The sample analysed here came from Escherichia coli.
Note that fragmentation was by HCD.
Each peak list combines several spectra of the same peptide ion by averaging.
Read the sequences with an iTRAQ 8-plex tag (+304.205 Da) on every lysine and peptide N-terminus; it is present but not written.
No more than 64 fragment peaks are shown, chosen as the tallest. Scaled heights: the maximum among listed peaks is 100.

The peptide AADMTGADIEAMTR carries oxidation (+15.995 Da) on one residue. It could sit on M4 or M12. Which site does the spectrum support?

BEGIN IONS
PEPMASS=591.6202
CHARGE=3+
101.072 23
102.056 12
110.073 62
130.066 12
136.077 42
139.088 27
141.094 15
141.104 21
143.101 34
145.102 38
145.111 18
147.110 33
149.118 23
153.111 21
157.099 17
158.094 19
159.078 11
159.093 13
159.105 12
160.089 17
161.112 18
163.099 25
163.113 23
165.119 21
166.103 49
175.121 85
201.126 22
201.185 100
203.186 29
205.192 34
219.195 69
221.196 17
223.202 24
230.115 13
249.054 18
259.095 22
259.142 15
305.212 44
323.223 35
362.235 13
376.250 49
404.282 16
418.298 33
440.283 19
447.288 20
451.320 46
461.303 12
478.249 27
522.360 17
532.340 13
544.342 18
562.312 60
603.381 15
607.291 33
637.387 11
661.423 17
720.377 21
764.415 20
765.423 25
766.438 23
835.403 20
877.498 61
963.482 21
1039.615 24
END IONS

Assigned site M4: AADM[+15.9949]TGADIEAMTR. Modification at M4 explains y_4 at 478.249, y_5 at 607.291 and y_6 at 720.377; modification at M12 does not.

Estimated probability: 99%
Ion assignments: [(175.121, "y_1"), (478.249, "y_4"), (607.291, "y_5"), (720.377, "y_6"), (835.403, "y_7"), (963.482, "y_9"), (376.250, "b_1"), (447.288, "b_2"), (562.312, "b_3"), (158.094, "y_1-NH3"), (259.142, "y_2-NH3"), (230.115, "int. TGA"), (102.056, "Imm-E"), (305.212, "tag ion")]